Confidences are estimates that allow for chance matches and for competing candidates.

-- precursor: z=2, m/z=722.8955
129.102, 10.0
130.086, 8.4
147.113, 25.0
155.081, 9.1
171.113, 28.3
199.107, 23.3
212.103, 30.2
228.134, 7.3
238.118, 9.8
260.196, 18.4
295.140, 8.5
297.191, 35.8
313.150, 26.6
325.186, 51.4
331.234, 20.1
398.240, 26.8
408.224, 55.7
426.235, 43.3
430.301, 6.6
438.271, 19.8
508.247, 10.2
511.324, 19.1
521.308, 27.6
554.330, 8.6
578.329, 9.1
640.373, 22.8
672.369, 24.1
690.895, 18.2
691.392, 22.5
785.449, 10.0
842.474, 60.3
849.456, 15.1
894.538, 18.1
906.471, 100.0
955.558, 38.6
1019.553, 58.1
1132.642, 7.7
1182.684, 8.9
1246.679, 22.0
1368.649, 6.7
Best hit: TPGGLLGGTNM(+15.99)VAIK
Chance of being right: 0.99
Alternatives: none found
Modified residues: oxidation on M11
Elemental formula: C62H109N17O20S
Calculated monoisotopic mass: 1443.7756 Da
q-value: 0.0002
Species: Candidatus Thiodictyon
Observed mass: 1443.776 Da
Peaks accounted for:
y(1)-H2O: 129.102
y(1)-NH3: 130.086
y(1): 147.113
int(PG): 155.081
a(2): 171.113
b(2): 199.107
int(PGG): 212.103
a(3): 228.134
b(3)-H2O: 238.118
y(2): 260.196
b(4)-H2O: 295.140
b(4): 313.150
int(PGGL): 325.186
y(3): 331.234
a(5): 398.240
b(5)-H2O: 408.224
b(5): 426.235
y(4): 430.301
int(PGGLL): 438.271
b(6)-H2O: 521.308
b(7)-H2O: 578.329
y(14)-CH4SO^2: 640.373
y(14)^2: 672.369
prec-CH4SO^2: 690.895
prec-CH4SO^2 13C: 691.392
y(8)-CH4SO: 785.449
y(9)-CH4SO: 842.474
y(8): 849.456
y(9): 906.471
y(10)-CH4SO: 955.558
y(10): 1019.553
y(11): 1132.642
y(13)-CH4SO: 1182.684
y(13): 1246.679

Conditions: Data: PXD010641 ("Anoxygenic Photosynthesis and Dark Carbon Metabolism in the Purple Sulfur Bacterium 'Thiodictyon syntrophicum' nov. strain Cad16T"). The biological material was derived from Candidatus Thiodictyon syntrophicum str. Cad16. Recorded for this sample: strain: Cad16T; genome: GCA_002813775.1; material: cells from in situ dialysis bag culture; medium: autotrophic Pfennig's medium II; setting: Lake Cadagno chemocline, in situ. Digestion was done with trypsin. Mass spectrometer: Q Exactive. Fragmentation method: HCD.